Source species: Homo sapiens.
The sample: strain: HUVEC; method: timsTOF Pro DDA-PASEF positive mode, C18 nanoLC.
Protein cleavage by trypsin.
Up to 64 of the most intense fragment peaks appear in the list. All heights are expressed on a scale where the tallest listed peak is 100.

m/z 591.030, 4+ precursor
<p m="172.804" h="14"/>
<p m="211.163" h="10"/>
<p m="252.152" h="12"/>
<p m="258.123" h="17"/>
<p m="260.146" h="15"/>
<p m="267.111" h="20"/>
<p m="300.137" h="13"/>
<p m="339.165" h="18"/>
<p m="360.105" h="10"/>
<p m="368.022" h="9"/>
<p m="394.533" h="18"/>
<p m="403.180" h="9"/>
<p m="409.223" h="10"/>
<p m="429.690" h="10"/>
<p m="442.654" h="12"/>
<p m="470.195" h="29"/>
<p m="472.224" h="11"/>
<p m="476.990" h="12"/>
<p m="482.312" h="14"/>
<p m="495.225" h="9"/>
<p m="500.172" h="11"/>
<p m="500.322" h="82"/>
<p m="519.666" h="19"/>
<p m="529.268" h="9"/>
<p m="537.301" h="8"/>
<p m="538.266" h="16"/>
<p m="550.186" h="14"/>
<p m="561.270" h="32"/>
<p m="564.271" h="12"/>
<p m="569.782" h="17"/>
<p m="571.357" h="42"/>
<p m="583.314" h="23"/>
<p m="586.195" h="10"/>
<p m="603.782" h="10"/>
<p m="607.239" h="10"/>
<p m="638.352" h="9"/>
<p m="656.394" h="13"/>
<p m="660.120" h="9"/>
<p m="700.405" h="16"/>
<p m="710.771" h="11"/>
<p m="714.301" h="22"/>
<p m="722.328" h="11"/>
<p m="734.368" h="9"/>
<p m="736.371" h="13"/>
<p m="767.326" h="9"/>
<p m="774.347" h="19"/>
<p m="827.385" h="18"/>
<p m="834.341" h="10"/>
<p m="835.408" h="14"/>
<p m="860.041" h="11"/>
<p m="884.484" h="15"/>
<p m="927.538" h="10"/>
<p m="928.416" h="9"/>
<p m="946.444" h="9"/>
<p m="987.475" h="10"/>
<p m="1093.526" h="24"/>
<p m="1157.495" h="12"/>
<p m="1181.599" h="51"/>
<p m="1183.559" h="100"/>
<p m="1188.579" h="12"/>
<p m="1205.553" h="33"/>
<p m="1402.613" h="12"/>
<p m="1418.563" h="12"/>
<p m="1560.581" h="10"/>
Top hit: MKLPEHPEGGEPEDDEAPAKGK [90%]
Mods: none | Matched intensity: 20% | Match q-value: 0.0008 | Species: Homo sapiens
Peak annotations: [(260.146, "b2"), (500.322, "y5"), (569.782, "y11-18^2"), (571.357, "y6"), (700.405, "y7"), (736.371, "b6"), (1205.553, "b11")]